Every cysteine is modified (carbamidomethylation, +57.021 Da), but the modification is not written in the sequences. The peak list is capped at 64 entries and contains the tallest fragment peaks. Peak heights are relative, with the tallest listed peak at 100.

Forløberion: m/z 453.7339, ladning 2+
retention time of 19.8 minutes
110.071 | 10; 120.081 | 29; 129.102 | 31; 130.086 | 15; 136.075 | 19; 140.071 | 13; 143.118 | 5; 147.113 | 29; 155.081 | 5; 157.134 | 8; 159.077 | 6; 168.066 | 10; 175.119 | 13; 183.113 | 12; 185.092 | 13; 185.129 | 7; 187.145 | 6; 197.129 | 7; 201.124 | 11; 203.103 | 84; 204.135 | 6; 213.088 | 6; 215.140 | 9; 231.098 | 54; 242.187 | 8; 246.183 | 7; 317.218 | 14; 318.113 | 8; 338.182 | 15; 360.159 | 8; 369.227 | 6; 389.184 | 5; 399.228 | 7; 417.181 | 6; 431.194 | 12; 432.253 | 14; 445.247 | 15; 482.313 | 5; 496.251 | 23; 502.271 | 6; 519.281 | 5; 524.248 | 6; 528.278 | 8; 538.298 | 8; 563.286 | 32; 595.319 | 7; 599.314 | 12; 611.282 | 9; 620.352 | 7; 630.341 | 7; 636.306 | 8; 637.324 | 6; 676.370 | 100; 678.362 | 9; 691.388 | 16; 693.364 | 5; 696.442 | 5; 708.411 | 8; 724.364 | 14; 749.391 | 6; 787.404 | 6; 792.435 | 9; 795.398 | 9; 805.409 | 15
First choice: TELMDAVK
Conf.: 99%
Other possibilities: -
Formula: C38H67N9O14S; Explained intensity: 48%; Bond coverage: 6 of 7; Organism: Scophthalmus maximus; Precursor neutral mass: 905.453 Da
Peak assignments:
m/z 147.113: y1
m/z 246.183: y2
m/z 317.218: y3
m/z 563.286: y5
m/z 676.370: y6
m/z 805.409: y7
m/z 231.098: b2
m/z 129.102: y1-H2O
m/z 130.086: y1-NH3
m/z 787.404: y7-H2O
m/z 213.088: b2-H2O
m/z 203.103: a2
m/z 318.113: internal-MDA
m/z 360.159: internal-LMD
m/z 417.181: internal-MDAV
m/z 431.194: internal-LMDA

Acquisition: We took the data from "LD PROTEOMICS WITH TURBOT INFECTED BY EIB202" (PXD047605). Species: Scophthalmus maximus. The proteins were cleaved with trypsin. Peptides were fragmented with HCD and the spectra were recorded on Q Exactive HF.